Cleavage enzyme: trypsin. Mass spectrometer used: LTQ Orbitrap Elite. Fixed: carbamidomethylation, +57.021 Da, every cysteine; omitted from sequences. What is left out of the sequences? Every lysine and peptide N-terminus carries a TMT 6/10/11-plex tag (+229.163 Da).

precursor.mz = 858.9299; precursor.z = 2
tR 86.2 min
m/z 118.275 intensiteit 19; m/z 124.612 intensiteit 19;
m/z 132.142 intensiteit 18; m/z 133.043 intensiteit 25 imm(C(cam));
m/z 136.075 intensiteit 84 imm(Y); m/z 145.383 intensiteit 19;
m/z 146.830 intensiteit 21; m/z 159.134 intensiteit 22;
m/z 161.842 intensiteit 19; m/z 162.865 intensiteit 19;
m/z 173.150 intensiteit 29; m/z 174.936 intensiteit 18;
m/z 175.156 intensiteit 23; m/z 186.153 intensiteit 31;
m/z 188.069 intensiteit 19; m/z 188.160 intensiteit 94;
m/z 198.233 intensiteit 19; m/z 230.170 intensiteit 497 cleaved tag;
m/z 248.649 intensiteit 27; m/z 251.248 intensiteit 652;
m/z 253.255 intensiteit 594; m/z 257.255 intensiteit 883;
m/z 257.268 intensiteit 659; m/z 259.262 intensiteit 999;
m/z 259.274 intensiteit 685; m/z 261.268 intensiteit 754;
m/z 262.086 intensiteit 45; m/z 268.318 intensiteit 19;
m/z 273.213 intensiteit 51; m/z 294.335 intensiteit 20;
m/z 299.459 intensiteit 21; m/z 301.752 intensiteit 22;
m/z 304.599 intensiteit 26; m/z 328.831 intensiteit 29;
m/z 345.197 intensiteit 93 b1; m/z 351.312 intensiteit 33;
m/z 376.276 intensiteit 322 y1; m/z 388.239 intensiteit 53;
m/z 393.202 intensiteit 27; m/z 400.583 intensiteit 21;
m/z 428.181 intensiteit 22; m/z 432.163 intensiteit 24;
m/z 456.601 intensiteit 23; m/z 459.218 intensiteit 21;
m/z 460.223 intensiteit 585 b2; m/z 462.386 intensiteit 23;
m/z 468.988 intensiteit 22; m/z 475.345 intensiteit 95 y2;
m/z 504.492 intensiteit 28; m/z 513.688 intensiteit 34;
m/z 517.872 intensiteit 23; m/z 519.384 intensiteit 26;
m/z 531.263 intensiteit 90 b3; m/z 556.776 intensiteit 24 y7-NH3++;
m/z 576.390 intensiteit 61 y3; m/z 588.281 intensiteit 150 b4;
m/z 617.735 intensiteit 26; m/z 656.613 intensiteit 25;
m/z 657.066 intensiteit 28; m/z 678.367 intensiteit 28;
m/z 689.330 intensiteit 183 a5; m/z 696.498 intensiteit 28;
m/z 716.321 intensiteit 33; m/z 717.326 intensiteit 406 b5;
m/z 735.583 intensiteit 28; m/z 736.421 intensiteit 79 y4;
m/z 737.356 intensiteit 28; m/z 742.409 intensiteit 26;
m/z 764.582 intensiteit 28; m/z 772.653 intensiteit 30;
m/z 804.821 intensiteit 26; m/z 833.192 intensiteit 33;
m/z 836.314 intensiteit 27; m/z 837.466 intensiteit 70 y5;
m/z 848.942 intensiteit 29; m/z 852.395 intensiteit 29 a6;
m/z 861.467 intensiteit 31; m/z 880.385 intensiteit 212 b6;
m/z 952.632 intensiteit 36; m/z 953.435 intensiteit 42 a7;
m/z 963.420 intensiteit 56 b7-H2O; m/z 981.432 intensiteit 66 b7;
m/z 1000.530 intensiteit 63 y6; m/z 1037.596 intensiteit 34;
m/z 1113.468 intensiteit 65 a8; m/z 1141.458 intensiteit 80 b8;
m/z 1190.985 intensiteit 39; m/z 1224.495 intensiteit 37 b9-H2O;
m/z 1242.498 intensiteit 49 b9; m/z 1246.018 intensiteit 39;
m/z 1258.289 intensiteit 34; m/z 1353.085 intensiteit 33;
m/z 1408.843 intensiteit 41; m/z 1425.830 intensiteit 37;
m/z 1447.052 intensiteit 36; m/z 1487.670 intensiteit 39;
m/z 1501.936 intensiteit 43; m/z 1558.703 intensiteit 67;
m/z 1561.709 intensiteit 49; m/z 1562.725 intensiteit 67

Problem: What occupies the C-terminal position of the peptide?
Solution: Lysine, K.

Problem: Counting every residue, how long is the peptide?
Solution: The peptide has 11 residues.

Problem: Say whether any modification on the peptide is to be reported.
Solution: The answer is no.

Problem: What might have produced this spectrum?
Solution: DDAGEYTCTVK
How sure: secure

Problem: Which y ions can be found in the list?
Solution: y1, y2, y3, y4, y5 and y6.